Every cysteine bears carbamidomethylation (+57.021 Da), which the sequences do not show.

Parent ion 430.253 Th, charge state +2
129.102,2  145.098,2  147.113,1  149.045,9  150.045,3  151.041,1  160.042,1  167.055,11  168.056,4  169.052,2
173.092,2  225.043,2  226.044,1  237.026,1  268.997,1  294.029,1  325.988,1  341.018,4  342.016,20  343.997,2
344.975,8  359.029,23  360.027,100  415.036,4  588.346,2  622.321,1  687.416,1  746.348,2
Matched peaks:
ion	m/z
y6	588.346
y7	687.416
b2	173.092
a2	145.098
Top candidate: TAVALTAGR (confidence 0.90)
Modifications: none
Elemental formula: C36H66N12O12
Calculated monoisotopic mass: 858.4923 Da
Precursor neutral mass: 858.491 Da
Residues the ladder does not order: T1-A2, A4-R9

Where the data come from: The enzyme used for digestion was trypsin. The instrument used was Orbitrap Fusion. Processing: isotope clusters collapsed and converted to charge 1; other peaks left as measured.